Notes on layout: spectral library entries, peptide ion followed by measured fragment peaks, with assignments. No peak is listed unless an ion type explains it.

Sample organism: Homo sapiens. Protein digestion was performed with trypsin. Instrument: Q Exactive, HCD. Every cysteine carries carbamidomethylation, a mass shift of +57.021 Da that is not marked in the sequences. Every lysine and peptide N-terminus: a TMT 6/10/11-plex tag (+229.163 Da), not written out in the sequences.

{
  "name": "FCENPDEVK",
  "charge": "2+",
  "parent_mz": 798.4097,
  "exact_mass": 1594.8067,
  "Mz": [230.170,349.244,376.274,377.238,475.345,537.270,604.387,666.313,780.355,816.464,930.512,992.433],
  "relInt": [1.00,0.08,0.48,0.07,0.07,0.09,0.21,0.19,0.24,0.27,0.07,0.17],
  "annotation": ["intact tag","a1","y1","b1","y2","b2","y3","b3","b4","y5","y6","b6"]
}
P(correct): 0.99

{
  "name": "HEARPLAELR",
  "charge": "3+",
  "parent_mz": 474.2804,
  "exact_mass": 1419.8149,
  "Mz": [158.092,175.119,183.149,201.087,211.144,228.145,230.170,248.639,271.176,282.181,288.203,339.234,353.695,362.208,367.228,402.223,411.222,463.284,467.276,468.276,488.283,496.275,502.797,567.315,584.336,601.367,698.419,706.385,908.529,1037.578],
  "relInt": [0.23,0.87,0.12,0.05,0.10,0.11,1.00,0.05,0.16,0.05,0.86,0.06,0.19,0.10,0.32,0.05,0.05,0.26,0.06,0.13,0.16,0.29,0.15,0.26,0.11,0.22,0.65,0.12,0.06,0.12],
  "annotation": ["y1-NH3","y1","PL-CO internal","EA internal","PL internal","AR internal","intact tag","b2²⁺","y2-NH3","PLA internal","y2","a1","b4-NH3²⁺","b4²⁺","b1","b5-NH3²⁺","PLAE internal","y8²⁺","b6²⁺","p-H2O³⁺","y4","b2","b7²⁺","b3","y5-NH3","y5","y6","b4-NH3","y8-NH3","y9-NH3"]
}
P(correct): 0.99

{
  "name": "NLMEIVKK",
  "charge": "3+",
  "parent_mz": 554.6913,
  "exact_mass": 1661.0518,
  "Mz": [230.170,316.218,344.213,376.276,416.804,429.302,457.296,588.337,603.389,659.927,717.381,733.534,830.462,832.604,929.528],
  "relInt": [1.00,0.07,0.28,0.35,0.07,0.13,0.20,0.10,0.14,0.07,0.26,0.08,0.12,0.06,0.06],
  "annotation": ["intact tag","a1","b1","y1","y3²⁺","a2","b2","b3","y6²⁺","y7²⁺","b4","y2","b5","y3","b6"]
}
P(correct): 0.99